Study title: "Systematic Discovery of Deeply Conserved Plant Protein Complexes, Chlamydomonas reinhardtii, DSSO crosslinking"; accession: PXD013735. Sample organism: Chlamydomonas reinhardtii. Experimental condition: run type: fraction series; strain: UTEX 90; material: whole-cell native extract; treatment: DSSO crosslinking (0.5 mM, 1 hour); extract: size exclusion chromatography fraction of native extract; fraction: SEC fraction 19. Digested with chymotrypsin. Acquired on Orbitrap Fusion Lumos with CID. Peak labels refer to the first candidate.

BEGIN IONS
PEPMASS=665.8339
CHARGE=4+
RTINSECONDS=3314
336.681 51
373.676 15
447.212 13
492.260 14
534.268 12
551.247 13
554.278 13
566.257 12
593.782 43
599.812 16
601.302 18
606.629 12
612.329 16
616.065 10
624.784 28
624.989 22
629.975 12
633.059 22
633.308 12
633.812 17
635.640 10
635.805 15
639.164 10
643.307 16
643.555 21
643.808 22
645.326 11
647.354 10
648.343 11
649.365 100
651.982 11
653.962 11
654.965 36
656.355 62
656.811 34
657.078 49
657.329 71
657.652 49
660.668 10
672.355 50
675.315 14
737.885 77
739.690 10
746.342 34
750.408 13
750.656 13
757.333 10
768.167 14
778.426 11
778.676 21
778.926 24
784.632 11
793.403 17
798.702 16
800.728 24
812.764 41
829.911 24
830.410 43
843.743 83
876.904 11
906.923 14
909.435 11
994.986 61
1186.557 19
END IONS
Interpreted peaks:
* 672.355 = y6
* 336.681 = y6^2
* 1186.557 = y11
* 593.782 = y11^2
* 675.315 = y12^2
* 599.812 = b11^2
* 656.355 = b12^2
* 737.885 = b13^2
* 492.260 = b13^3
* 629.975 = b17^3
* 994.986 = b18^2
* 800.728 = b22^3
* 843.743 = b23^3
* 647.354 = b12-18^2
Best hit: ERERAEGISAVLYPNDSTPEGKEL
Estimated confidence: good
Modified residues: none; Mass error: -0.9 ppm; Bonds covered: 7 of 23; Protein match: Alpha-1,4 glucan phosphorylase (PHOA, Q2VA40); Protein positions: 301-324; Organism: Chlamydomonas reinhardtii; Observed mass: 2659.306 Da